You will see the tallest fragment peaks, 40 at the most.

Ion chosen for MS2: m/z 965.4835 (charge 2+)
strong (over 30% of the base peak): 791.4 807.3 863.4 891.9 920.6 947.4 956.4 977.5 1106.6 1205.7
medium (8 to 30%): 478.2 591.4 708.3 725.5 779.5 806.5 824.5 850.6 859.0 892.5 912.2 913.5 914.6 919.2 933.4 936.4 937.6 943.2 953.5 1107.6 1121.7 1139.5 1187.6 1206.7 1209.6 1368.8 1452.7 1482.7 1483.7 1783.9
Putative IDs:
* NVSFNYVEGESLIM(+15.99)ALK (confidence 99%)
Matched intensity: 73%
Bond coverage: 11 of 16
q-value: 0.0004
From protein: Cysteine desulfurase IscS (iscS, P0A6B9)
Residues: 302-318
Protein's organism: Escherichia coli
Termini: one end was not made by the enzyme
Residues whose order the peaks leave open: N1-V2, S3-F4, S11-L12, M14-L16
Assignments: 478.2 [y4] | 591.4 [y5] | 708.3 [b6-NH3] | 725.5 [b6] | 791.4 [y7] | 806.5 [b7-H2O or y14-H2O++] | 807.3 [b7-NH3] | 824.5 [b7] | 859.0 [y15++] | 920.6 [y8] | 936.4 [b8-NH3] | 937.6 [b8-NH3 isotope] | 953.5 [b8] | 956.4 [precursor-H2O++] | 977.5 [y9] | 1106.6 [y10] | 1107.6 [y10 isotope] | 1139.5 [b10] | 1187.6 [y11-H2O] | 1205.7 [y11] | 1206.7 [y11 isotope] | 1209.6 [b11-NH3] | 1368.8 [y12] | 1452.7 [b13] | 1482.7 [y13] | 1483.7 [y13 isotope] | 1783.9 [b16]

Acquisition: This one is from Escherichia coli. Recorded for this sample: method: C18 nanoLC, Orbitrap Fusion Lumos, positive mode, DDA CID. The digesting enzyme was trypsin. Fragmentation = CID. Fragment m/z values are accurate only to about 0.5.